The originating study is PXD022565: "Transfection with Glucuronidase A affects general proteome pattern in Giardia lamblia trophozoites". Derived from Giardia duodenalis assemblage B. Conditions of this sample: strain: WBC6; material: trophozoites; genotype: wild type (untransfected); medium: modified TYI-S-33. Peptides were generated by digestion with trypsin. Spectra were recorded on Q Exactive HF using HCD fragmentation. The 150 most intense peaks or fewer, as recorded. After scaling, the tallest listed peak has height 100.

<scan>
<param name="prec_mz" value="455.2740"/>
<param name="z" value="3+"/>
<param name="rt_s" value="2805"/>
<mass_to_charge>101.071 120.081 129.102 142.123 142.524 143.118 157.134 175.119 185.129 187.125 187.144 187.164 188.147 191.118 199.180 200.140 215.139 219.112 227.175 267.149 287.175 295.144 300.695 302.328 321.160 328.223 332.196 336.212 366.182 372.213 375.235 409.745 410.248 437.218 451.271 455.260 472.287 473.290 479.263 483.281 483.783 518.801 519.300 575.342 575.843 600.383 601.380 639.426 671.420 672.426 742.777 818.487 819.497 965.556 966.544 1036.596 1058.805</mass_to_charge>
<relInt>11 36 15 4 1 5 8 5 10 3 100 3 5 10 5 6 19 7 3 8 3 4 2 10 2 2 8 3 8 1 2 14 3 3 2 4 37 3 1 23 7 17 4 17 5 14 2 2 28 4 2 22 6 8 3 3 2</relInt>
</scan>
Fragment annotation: 120.081 is imm. F; 157.134 is LA-CO internal; 175.119 is y1; 185.129 is LA internal; 187.144 is a2; 188.147 is a2 13C; 191.118 is AF-CO internal; 199.180 is LL-CO internal; 200.140 is AK internal; 215.139 is b2; 219.112 is AF internal; 227.175 is LL internal; 267.149 is FF-CO internal; 295.144 is FF internal; 300.695 is y5²⁺; 328.223 is b3; 332.196 is LAF internal; 336.212 is y6²⁺; 366.182 is AFF internal; 375.235 is y3; 409.745 is y7²⁺; 410.248 is y7²⁺ 13C; 437.218 is AFFA internal; 472.287 is y4; 473.290 is y4 13C; 479.263 is LAFF internal; 483.281 is y8²⁺; 483.783 is y8²⁺ 13C; 518.801 is y9²⁺; 519.300 is y9²⁺ 13C; 575.342 is y10²⁺; 575.843 is y10²⁺ 13C; 600.383 is y5; 671.420 is y6; 672.426 is y6 13C; 818.487 is y7; 819.497 is y7 13C; 965.556 is y8; 1036.596 is y9
What it could be: {"TLLAFFAKPSLR": 0.99}
Mods: none | Chemical formula: C66H106N16O15 | Calculated monoisotopic mass: 1362.8024 Da | Precursor error: -1.6 ppm | Backbone bonds with an ion: 9 of 11 | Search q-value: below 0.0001 | Protein's organism: Giardia duodenalis | Neutral mass: 1362.800 Da | Residues whose order the peaks leave open: T1-L2, S10-L11